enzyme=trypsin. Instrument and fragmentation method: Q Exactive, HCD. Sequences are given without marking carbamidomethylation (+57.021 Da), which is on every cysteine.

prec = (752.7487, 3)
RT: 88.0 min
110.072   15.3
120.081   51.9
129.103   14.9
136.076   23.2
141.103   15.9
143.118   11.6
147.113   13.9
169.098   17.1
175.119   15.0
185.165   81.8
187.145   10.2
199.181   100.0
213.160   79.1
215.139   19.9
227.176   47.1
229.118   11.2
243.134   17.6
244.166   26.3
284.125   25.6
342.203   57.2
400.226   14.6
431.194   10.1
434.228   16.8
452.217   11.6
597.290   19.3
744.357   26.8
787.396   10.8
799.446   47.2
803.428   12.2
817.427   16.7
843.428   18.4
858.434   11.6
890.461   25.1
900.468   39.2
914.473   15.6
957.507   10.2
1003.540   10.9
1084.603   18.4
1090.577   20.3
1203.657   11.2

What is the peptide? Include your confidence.
IVELPAPADFLSLSSETK(+114.04)PK, probability 90%

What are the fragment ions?
* 120.081 = imm F
* 129.103 = y1-H2O
* 147.113 = y1
* 185.165 = a2
* 213.160 = b2
* 244.166 = y2
* 284.125 = internal PAD
* 342.203 = b3
* 431.194 = internal PADF
* 452.217 = internal PAPAD
* 803.428 = y6
* 817.427 = y14++
* 890.461 = y7
* 1003.540 = y8
* 1090.577 = y9
* 1203.657 = y10

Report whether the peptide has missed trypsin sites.
No, none.

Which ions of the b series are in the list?
b2 and b3.

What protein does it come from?
Enhancer of mRNA-decapping protein 4 (EDC4, Q6P2E9), residues 572 to 591.